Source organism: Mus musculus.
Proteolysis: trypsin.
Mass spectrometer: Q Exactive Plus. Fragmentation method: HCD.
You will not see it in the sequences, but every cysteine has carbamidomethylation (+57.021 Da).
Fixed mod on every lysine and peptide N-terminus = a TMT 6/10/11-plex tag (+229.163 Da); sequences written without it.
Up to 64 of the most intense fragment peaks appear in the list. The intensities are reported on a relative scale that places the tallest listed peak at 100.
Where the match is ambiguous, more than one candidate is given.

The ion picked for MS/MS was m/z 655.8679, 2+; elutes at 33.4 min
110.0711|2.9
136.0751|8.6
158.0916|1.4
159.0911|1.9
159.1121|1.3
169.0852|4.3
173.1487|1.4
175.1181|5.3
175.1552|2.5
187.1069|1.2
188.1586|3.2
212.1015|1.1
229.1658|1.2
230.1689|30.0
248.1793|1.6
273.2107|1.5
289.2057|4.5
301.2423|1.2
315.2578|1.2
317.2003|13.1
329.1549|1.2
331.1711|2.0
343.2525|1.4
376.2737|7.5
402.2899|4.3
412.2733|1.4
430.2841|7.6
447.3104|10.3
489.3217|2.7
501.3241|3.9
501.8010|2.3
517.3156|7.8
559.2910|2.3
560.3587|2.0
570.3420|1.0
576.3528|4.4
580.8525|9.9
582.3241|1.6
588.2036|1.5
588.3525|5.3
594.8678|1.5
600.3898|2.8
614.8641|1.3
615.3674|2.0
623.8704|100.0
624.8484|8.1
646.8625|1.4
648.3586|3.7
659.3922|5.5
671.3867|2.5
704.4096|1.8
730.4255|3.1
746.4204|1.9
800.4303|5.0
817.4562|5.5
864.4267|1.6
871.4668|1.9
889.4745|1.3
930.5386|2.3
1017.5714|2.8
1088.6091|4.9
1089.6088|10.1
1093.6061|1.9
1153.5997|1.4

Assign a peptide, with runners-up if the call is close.
SLSAM[Oxidation]EAK (very high, 99%)

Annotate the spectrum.
mz,ion
230.1689,intact tag
289.2057,a1
317.2003,b1
376.2737,y1
402.2899,a2
412.2733,b2-H2O
430.2841,b2
447.3104,y2
489.3217,a3
517.3156,b3
560.3587,a4
570.3420,b4-H2O
576.3528,y3
588.3525,b4
623.8704,prec-CH4SO++
646.8625,prec-H2O++
659.3922,y4-CH4SO
671.3867,b5-CH4SO
730.4255,y5-CH4SO
800.4303,b6-CH4SO
817.4562,y6-CH4SO
864.4267,b6
871.4668,b7-CH4SO
930.5386,y7-CH4SO

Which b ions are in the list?
b1, b2, b3, b4 and b6.

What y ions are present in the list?
y1, y2 and y3.

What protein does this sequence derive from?
Alanine--tRNA ligase, cytoplasmic (Aars1, Q8BGQ7), residues 773 to 780.